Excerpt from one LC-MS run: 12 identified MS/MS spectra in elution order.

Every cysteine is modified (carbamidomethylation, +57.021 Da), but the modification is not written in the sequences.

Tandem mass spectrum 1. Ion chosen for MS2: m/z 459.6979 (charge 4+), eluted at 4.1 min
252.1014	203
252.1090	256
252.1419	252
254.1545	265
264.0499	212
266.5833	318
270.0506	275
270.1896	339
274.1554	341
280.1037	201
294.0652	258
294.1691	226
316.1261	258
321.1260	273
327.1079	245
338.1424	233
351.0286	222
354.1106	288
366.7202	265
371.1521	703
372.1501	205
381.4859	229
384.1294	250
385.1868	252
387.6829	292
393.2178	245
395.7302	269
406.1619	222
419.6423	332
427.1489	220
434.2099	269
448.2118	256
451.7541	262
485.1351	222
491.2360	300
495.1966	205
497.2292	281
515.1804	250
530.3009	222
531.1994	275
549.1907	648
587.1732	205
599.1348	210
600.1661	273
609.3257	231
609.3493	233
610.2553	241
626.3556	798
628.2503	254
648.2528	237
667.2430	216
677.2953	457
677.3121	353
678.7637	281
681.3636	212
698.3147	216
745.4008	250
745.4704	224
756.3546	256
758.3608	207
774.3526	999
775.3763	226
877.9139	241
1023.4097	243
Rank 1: HNHCCQPKPPCCIK
Est. probability: 0.90
Close rivals: none
Elemental formula: C74H118N26O21S4
Theoretical neutral mass: 1834.7848 Da
Measured neutral mass: 1834.762 Da
Marked peaks: {"b2": 252.11, "b4-NH3 2+": 266.58, "b3-H2O": 371.15, "y6 2+": 387.68, "b4": 549.19, "y5": 677.31, "y6": 774.35}

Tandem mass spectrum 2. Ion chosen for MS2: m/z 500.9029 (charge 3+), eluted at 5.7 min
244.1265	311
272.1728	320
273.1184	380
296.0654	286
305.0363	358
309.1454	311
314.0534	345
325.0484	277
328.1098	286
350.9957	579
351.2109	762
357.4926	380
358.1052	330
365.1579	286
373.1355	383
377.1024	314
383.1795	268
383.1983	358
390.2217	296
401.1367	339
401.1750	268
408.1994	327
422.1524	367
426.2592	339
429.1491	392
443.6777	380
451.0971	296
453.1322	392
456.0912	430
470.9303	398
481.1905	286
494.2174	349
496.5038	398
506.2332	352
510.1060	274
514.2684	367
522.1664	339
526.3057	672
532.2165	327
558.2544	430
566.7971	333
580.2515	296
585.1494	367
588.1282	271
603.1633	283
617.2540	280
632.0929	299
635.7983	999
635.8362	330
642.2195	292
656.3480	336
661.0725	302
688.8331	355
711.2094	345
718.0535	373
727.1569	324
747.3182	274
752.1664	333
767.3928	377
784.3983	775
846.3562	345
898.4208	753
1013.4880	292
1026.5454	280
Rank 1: MVDEKDQETLHR
Est. probability: 0.90
Close rivals: none
Elemental formula: C61H101N19O23S
Theoretical neutral mass: 1499.7038 Da
Measured neutral mass: 1499.687 Da
Marked peaks: {"y6-H2O 2+": 383.20, "y4": 526.31, "y10 2+": 635.80, "b7": 846.36, "y7": 898.42}

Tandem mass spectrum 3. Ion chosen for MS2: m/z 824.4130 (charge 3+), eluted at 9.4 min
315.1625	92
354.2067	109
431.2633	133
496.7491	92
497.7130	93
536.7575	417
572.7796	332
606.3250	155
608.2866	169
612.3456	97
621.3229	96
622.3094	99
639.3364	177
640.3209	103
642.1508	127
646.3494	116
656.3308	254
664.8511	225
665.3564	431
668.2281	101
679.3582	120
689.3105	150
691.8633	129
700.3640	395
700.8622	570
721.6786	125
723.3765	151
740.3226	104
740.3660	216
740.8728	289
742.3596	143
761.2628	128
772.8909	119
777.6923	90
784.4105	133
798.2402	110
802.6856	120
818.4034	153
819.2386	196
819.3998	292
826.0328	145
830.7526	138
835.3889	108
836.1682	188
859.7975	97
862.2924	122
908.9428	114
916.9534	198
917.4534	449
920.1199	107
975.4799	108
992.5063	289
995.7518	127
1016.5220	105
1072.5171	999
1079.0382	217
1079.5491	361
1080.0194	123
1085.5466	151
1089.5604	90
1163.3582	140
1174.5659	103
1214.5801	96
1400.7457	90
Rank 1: DKAPVQPQQPPAAAPGGTDEKPSGK
Est. probability: 0.90
Close rivals: none
Elemental formula: C106H171N31O37
Theoretical neutral mass: 2470.2452 Da
Measured neutral mass: 2470.217 Da
Marked peaks: {"b3": 315.16, "b9 2+": 496.75, "y11 2+": 536.76, "b6-H2O": 621.32, "b6-NH3": 622.31, "b6": 639.34, "b13-NH3 2+": 656.33, "b13 2+": 664.85, "b14 2+": 700.36, "b14 2+ isotope": 700.86, "y16 2+": 740.37, "y16 2+ isotope": 740.87, "y7-H2O": 742.36, "prec-H2O 3+": 818.40, "y19 2+": 916.95, "y10": 975.48, "b9": 992.51, "y11": 1072.52, "y22 2+": 1079.04, "y22 2+ isotope": 1079.55, "b10": 1089.56, "y13": 1214.58}

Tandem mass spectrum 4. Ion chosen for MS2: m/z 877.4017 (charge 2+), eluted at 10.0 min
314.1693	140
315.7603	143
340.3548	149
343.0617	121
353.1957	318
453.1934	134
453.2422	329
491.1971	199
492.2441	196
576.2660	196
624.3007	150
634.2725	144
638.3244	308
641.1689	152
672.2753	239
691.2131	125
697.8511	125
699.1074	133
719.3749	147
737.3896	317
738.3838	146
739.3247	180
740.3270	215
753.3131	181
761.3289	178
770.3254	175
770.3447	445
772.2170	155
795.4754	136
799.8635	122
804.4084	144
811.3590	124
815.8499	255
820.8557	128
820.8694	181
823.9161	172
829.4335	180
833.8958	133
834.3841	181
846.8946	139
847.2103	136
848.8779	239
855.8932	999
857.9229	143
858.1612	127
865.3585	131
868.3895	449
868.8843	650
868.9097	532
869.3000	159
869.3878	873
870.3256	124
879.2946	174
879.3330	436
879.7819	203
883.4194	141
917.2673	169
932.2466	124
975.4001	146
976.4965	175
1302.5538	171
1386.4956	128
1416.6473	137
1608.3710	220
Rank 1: VTHTGQVYDDGDYRK
Est. probability: 0.90
Close rivals: none
Elemental formula: C75H112N22O27
Theoretical neutral mass: 1752.8067 Da
Measured neutral mass: 1752.789 Da
Marked peaks: {"b6": 624.30, "y5": 638.32, "y7": 868.39, "prec-NH3 2+": 868.91, "y12": 1416.65}

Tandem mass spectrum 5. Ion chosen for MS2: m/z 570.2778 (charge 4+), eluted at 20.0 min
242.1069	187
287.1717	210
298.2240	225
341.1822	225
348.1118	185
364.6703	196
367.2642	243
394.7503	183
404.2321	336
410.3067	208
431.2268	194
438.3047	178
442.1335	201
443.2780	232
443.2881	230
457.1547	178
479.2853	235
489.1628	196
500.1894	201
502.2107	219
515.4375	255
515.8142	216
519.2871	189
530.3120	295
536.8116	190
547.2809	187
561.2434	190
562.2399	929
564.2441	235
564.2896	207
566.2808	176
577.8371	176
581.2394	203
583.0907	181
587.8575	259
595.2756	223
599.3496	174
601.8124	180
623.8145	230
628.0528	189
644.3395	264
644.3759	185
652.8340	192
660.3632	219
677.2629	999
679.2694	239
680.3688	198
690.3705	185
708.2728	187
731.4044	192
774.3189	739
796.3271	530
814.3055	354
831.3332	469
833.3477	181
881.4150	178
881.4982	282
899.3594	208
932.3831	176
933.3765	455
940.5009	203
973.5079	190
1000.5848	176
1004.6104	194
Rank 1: CSSPGVHAIKPIVTGPDEEER
Est. probability: 0.90
Close rivals: none
Elemental formula: C96H156N28O34S
Theoretical neutral mass: 2277.1059 Da
Measured neutral mass: 2277.082 Da
Marked peaks: {"int(KPIV)": 438.30, "b5": 489.16, "y4": 562.24, "y15 3+": 564.29, "y5": 677.26, "y6": 774.32, "b8": 796.33, "y7-NH3": 814.31, "y7": 831.33, "y8": 932.38}

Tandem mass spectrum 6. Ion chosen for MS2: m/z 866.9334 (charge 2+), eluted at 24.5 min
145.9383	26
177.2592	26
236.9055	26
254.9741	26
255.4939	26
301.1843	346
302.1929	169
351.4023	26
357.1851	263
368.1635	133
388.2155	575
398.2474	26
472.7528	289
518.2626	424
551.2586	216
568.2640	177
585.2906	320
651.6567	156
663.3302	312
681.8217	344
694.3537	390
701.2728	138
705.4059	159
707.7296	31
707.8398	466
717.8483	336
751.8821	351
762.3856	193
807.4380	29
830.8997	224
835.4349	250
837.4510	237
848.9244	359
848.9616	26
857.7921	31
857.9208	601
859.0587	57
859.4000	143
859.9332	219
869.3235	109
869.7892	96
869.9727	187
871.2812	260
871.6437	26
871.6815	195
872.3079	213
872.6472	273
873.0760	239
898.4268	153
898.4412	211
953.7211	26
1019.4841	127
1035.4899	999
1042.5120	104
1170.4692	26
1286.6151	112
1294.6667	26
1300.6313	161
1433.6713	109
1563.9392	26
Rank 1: SLQQQIHHIMESPGK
Est. probability: 0.85
Close rivals: none
Elemental formula: C74H121N23O23S
Theoretical neutral mass: 1731.8726 Da
Measured neutral mass: 1731.852 Da
Marked peaks: {"y3": 301.18, "y4": 388.22, "y9 2+": 518.26, "b5-NH3": 568.26, "b5": 585.29, "y12-NH3 2+": 694.35, "b12-H2O 2+": 707.84, "a7": 807.44, "b7": 835.43, "prec-H2O 2+": 857.92, "y8": 898.44, "y9": 1035.49}

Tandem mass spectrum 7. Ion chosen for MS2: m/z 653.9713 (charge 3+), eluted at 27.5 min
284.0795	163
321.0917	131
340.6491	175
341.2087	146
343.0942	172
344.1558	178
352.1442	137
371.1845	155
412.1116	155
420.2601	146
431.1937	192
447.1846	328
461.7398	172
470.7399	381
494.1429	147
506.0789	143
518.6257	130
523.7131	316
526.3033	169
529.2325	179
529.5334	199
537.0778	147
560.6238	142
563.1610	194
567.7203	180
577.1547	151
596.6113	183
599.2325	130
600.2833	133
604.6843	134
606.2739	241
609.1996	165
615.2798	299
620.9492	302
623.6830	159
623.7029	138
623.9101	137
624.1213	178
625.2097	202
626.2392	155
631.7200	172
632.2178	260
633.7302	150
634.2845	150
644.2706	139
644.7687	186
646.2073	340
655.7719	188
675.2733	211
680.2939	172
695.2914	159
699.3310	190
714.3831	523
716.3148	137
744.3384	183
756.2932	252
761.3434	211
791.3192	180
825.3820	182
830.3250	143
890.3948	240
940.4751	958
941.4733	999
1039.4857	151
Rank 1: VPDSFSQQMPETSHLTR
Est. probability: 0.90
Close rivals: none
Elemental formula: C83H130N24O29S
Theoretical neutral mass: 1958.9156 Da
Measured neutral mass: 1958.892 Da
Marked peaks: {"int(SQQ)": 344.16, "int(PDSF)": 447.18, "y8-H2O 2+": 461.74, "y8 2+": 470.74, "y4": 526.30, "y10 2+": 600.28, "y16 3+": 620.95, "y6": 714.38, "b7": 761.34, "y8": 940.48, "y8 isotope": 941.47}

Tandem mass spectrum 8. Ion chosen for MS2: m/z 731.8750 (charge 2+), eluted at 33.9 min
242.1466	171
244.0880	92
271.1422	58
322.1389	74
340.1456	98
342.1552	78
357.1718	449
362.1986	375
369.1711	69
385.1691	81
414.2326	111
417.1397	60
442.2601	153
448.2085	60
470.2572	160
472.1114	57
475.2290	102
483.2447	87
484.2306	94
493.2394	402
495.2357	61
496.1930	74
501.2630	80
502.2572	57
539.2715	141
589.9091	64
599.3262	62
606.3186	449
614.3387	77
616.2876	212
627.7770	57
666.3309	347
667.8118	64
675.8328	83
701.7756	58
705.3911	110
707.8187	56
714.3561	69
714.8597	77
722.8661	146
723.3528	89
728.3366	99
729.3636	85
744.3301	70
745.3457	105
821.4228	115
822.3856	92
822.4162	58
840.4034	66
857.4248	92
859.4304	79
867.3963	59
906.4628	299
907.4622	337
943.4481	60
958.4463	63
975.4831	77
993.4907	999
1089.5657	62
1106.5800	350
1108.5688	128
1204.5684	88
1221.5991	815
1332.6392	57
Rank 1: LQDLSSNVLMTNK
Est. probability: 0.99
Close rivals: none
Elemental formula: C61H107N17O22S
Theoretical neutral mass: 1461.7497 Da
Measured neutral mass: 1461.735 Da
Marked peaks: {"b2": 242.15, "int(QD)": 244.09, "b3-NH3": 340.15, "b3": 357.17, "y3": 362.20, "int(SNVL)": 414.23, "a4": 442.26, "b4": 470.26, "y4-H2O": 475.23, "y4": 493.24, "b5-H2O": 539.27, "y5": 606.32, "y12-H2O 2+": 666.33, "y6": 705.39, "prec-H2O 2+": 722.87, "prec-NH3 2+": 723.35, "b8-NH3": 840.40, "b8": 857.42, "y8": 906.46, "y8 isotope": 907.46, "y9-H2O": 975.48, "y9": 993.49, "y10": 1106.58, "y11-NH3": 1204.57, "y11": 1221.60, "y12-NH3": 1332.64}

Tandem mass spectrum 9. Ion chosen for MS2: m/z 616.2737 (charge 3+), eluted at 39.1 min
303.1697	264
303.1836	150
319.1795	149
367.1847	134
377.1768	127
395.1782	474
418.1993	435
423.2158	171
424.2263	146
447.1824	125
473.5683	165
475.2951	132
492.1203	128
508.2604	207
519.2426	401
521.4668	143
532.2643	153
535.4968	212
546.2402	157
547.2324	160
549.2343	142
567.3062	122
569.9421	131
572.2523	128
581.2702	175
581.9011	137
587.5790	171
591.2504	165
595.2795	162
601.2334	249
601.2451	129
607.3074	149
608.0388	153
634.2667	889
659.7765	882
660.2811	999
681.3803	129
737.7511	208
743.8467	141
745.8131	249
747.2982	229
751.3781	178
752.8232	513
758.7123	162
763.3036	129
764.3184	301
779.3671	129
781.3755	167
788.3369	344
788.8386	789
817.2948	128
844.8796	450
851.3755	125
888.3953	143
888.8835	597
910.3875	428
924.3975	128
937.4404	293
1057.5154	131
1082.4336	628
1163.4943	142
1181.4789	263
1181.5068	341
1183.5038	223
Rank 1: ASLAWHVGDFEDTDQR
Est. probability: 0.99
Close rivals: none
Elemental formula: C80H115N23O28
Theoretical neutral mass: 1845.8282 Da
Measured neutral mass: 1845.799 Da
Marked peaks: {"y2": 303.17, "int(AWH)": 395.18, "y3": 418.20, "y7-NH3 2+": 447.18, "int(LAWH)": 508.26, "y4": 519.24, "y10 2+": 591.25, "y5": 634.27, "y11 2+": 659.78, "y11 2+ isotope": 660.28, "y12 2+": 752.82, "y6": 763.30, "y13 2+": 788.34, "y14 2+": 844.88, "y15 2+": 888.40, "y7": 910.39, "b9": 937.44, "y9": 1082.43, "y10-H2O": 1163.49, "y10": 1181.51}

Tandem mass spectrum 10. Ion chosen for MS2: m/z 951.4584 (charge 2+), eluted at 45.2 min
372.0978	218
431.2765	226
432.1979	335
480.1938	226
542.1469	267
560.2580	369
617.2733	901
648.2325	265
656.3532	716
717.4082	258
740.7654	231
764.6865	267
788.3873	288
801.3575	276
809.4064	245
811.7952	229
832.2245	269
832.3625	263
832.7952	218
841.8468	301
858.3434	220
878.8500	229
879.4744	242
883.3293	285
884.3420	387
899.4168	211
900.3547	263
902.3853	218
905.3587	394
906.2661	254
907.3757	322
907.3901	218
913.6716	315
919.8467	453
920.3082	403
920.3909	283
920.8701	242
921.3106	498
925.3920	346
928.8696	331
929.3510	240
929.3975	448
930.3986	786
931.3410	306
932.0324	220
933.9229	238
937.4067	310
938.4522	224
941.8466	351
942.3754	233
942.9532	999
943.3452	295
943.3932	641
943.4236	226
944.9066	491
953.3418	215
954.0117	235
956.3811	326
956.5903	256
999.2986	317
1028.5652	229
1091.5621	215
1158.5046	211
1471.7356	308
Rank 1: FHFQGPCGTTLPEALAR
Est. probability: 0.90
Close rivals: none
Elemental formula: C85H128N24O24S
Theoretical neutral mass: 1900.9254 Da
Measured neutral mass: 1900.902 Da
Marked peaks: {"b3": 432.20, "b4": 560.26, "b5": 617.27, "y15 2+": 809.41, "prec-NH3 2+": 942.95, "y10": 1028.57}

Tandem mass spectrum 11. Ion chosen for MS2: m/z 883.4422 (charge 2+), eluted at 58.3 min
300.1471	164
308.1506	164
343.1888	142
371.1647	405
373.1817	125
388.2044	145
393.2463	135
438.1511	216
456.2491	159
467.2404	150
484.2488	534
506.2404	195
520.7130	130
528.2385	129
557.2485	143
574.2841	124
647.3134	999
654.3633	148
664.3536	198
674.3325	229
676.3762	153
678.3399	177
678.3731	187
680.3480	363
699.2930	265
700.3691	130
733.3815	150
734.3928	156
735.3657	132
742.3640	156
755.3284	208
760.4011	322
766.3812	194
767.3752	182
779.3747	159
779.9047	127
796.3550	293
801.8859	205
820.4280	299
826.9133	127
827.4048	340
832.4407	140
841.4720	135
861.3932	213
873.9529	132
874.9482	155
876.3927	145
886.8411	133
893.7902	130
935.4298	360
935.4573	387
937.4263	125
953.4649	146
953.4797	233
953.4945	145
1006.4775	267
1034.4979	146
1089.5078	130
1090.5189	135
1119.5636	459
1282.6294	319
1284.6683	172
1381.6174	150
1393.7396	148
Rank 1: LPCIYLADSGGAYLPR
Est. probability: 0.90
Close rivals: none
Elemental formula: C80H124N20O23S
Theoretical neutral mass: 1764.8869 Da
Measured neutral mass: 1764.870 Da
Marked peaks: {"b4": 484.25, "b5": 647.31, "y6": 676.38, "y7": 733.38, "b6": 760.40, "y8": 820.43, "y15 2+": 826.91, "prec-NH3 2+": 874.95, "y9": 935.46, "y10": 1006.48, "b10": 1090.52, "y11": 1119.56, "y12": 1282.63, "b13": 1381.62}

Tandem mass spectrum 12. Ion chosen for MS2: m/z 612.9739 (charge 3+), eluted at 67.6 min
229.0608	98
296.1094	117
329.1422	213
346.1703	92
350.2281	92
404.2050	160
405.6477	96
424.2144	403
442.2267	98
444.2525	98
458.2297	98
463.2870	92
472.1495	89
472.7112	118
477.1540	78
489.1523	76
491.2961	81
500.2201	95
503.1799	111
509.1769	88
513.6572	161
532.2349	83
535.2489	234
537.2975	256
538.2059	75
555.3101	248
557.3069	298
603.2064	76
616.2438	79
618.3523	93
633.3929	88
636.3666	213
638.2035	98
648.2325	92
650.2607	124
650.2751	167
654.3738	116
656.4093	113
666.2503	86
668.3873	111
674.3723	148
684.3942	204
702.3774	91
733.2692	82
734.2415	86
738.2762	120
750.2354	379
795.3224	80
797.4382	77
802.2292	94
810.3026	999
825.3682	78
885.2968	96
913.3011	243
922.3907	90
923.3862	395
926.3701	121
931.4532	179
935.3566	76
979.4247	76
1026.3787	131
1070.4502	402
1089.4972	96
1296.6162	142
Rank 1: VLPGSSILFLCDMQEK
Est. probability: 0.90
Close rivals: none
Elemental formula: C81H133N19O25S2
Theoretical neutral mass: 1835.9161 Da
Measured neutral mass: 1835.900 Da
Marked peaks: {"int(PGSS)": 329.14, "y3": 404.21, "int(PGSSI)": 442.23, "y4": 535.25, "int(PGSSIL)": 555.31, "b7-H2O": 636.37, "y5": 650.28, "b7": 654.37, "y6": 810.30, "y7": 923.39, "y8": 1070.45, "y10": 1296.62}

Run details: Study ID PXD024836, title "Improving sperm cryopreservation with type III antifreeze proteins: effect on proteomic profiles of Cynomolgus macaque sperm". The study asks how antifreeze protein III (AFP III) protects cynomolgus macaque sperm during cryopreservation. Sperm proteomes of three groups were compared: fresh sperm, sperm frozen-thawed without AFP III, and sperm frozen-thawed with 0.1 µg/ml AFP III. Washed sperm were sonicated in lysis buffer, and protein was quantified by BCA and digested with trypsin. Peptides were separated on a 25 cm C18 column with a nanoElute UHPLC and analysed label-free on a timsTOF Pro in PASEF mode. The sample was digested using trypsin. Data were collected on timsTOF Pro.